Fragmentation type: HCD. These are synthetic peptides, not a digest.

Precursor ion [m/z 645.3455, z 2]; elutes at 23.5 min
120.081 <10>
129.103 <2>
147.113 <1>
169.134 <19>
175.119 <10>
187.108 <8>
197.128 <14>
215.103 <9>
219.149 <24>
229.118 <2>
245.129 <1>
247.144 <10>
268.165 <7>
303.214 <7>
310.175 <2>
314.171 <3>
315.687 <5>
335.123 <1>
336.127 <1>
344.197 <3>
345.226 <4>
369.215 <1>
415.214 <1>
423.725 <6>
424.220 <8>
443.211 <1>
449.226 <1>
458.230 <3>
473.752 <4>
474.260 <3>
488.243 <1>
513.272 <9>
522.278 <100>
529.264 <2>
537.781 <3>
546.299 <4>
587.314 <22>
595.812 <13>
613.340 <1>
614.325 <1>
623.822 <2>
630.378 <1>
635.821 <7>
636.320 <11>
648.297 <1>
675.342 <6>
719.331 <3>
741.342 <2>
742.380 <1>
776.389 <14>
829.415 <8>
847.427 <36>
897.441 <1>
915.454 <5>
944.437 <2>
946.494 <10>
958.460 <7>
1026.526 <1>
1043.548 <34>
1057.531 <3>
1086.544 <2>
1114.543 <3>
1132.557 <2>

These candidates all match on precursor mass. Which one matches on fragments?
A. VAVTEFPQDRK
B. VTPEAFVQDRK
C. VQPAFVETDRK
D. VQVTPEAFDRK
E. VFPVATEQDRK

E, VFPVATEQDRK.

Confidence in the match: near certain, 99%
Identified fragments: {"imm F": 120.08, "y1-H2O": 129.10, "y1": 147.11, "int(PV-CO)": 169.13, "int(PV)": 197.13, "a2": 219.15, "int(FP)": 245.13, "b2": 247.14, "int(PVA)": 268.17, "y2": 303.21, "b3": 344.20, "int(PVAT)": 369.22, "y7-H2O++": 415.21, "y7++": 424.22, "y8++": 473.75, "y9-H2O++": 513.27, "y9++": 522.28, "y4": 546.30, "y10++": 595.81, "y5": 675.34, "y6": 776.39, "y7-H2O": 829.42, "y7": 847.43, "y8": 946.49, "y9-NH3": 1026.53, "y9": 1043.55}